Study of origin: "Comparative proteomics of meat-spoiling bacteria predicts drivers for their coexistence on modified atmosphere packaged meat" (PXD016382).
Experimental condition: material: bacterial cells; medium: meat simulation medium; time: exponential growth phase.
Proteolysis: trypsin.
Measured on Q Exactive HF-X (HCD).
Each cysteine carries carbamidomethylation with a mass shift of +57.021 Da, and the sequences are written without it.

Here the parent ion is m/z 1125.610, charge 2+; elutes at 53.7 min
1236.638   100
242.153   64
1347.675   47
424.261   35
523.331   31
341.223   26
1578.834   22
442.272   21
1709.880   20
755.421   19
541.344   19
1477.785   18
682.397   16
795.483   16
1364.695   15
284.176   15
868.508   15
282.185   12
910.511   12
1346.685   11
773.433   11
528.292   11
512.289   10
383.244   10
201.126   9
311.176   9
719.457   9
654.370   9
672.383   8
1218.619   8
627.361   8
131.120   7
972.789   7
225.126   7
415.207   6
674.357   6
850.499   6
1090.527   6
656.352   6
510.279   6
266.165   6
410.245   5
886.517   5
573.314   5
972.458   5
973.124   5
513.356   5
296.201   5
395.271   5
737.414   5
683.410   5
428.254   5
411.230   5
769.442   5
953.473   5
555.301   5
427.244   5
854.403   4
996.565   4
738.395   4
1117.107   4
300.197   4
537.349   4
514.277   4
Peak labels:
m/z 201.126: internal-VT
m/z 225.126: b2-17
m/z 242.153: b2
m/z 266.165: y2-18
m/z 282.185: internal-VTV-18
m/z 284.176: y2
m/z 300.197: internal-VTV
m/z 341.223: b3
m/z 383.244: y3
m/z 424.261: b4-18
m/z 428.254: internal-QVTV
m/z 442.272: b4
m/z 512.289: y4
m/z 523.331: b5-18
m/z 541.344: b5
m/z 654.370: b6-18
m/z 672.383: b6
m/z 682.397: y6
m/z 755.421: b7-18
m/z 773.433: b7
m/z 795.483: y7
m/z 868.508: b8-18
m/z 886.517: b8
m/z 910.511: y8
m/z 996.565: b9-18
m/z 1218.619: y11-18
m/z 1236.638: y11
m/z 1346.685: y12-18
m/z 1347.675: y12-17
m/z 1364.695: y12
m/z 1477.785: y13
m/z 1578.834: y14
m/z 1709.880: y15
Best match: LQVTVMTIQPNDDIGLEVHK (prob. 0.99)
Theoretical neutral mass: 2249.1726 Da
Protein match: Cupin type-2 domain-containing protein (BN424_mp0067, A0A1Z5AYQ9)
Protein positions: 37-56
Organism: Carnobacterium maltaromaticum